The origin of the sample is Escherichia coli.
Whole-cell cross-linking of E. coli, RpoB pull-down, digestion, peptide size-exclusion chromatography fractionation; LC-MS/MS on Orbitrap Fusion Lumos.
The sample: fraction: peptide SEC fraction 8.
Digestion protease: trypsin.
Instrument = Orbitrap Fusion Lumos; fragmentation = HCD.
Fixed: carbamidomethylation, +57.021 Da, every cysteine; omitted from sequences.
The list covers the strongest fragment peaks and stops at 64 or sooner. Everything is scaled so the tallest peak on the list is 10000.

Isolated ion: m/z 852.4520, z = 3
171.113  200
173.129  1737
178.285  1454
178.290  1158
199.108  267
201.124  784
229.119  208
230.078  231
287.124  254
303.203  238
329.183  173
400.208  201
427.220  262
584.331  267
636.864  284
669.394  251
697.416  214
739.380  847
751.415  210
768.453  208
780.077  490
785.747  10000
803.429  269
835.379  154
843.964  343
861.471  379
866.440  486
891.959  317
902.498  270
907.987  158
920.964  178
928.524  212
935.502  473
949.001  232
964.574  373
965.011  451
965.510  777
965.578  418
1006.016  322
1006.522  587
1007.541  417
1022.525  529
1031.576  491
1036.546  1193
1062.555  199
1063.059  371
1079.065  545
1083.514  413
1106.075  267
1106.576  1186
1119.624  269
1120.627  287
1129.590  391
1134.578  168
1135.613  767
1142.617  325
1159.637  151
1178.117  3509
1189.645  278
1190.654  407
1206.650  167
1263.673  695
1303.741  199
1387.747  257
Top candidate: TVPTLDNWQLDLQGISDKLDGVK (confidence 99%)
Modified residues: none
Cleavages seen: 12 of 22
Protein: Histidinol-phosphate aminotransferase (hisC, P06986)
Position in protein: 126-148
Species: Escherichia coli
Neutral mass: 2554.334 Da
Stretches of unproven order: T1-V2, W8-L10, G14-I15, S16-D20, G21-K23
Annotation:
ion	m/z
y3	303.203
y8	861.471
y10	1031.576
y11	1159.637
y12^2	636.864
y13	1387.747
y16^2	907.987
y17^2	965.011
y18^2	1022.525
y19^2	1079.065
y20^2	1129.590
y21^2	1178.117
y21^3	785.747
b2	201.124
y11-NH3	1142.617
a2	173.129
int(PTLD)	427.220
y17^2 isotope	965.510